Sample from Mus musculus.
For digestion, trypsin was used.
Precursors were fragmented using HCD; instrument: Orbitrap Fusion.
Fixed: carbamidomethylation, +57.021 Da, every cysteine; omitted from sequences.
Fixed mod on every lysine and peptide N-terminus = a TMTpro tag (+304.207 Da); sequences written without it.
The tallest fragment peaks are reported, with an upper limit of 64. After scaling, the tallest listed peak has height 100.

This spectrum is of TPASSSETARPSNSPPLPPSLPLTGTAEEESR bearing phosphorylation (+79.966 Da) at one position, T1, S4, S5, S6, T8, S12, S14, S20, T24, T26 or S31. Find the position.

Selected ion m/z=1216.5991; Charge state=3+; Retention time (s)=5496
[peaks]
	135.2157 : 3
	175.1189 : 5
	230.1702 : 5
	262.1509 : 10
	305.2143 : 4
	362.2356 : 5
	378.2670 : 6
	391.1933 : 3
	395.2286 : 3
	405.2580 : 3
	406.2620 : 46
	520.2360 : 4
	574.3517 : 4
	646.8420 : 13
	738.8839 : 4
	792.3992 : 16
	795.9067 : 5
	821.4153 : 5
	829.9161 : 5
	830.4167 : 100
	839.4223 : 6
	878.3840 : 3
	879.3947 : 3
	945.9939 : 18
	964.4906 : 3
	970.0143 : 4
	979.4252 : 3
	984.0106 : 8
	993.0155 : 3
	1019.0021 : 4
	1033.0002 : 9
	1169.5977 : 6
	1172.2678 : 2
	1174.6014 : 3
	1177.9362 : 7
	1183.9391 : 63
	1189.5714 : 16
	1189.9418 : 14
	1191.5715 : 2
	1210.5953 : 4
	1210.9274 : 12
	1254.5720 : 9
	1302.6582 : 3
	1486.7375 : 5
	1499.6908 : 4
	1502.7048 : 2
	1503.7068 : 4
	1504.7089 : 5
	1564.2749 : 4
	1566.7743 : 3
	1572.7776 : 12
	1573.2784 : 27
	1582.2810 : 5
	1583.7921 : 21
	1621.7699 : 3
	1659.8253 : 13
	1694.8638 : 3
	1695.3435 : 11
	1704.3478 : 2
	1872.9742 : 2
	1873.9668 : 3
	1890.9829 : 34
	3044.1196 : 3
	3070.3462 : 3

Agreement with b12 2+ at 738.8839 and b13 2+ at 795.9067 is found for S14 but not for S12. Evidence: b10 2+ at 646.8420, b12 2+ at 738.8839 and b13 2+ at 795.9067. Fits S14. Does not fit T8. Looking at y18 2+ at 945.9939, y15 at 1583.7921 and y18 at 1890.9829, the match is with S14, not with S20. Result: site S14, TPASSSETARPSNS(ph)PPLPPSLPLTGTAEEESR.

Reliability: confident
Peak assignments:
* 175.1189 = y1
* 262.1509 = y2
* 391.1933 = y3
* 520.2360 = y4
* 878.3840 = y8
* 979.4252 = y9
* 1189.5714 = y11
* 1302.6582 = y12
* 1486.7375 = y14
* 1583.7921 = y15
* 792.3992 = y15 2+
* 1890.9829 = y18
* 945.9939 = y18 2+
* 1621.7699 = y31 2+
* 406.2620 = b1
* 574.3517 = b3
* 964.4906 = b7
* 646.8420 = b10 2+
* 738.8839 = b12 2+
* 795.9067 = b13 2+
* 1033.0002 = b17 2+
* 1566.7743 = y15-NH3
* 1872.9742 = y18-H2O
* 1873.9668 = y18-NH3
* 1659.8253 = b14-H3PO4
* 830.4167 = b14-H3PO4 2+
* 984.0106 = b17-H3PO4 2+
* 378.2670 = a1
* 1183.9391 = precursor-H3PO4 3+
* 1210.5953 = precursor-H2O 3+
* 1210.9274 = precursor-NH3 3+
* 395.2286 = int(LPPS)
* 305.2143 = intact tag
* 879.3947 = y8 isotope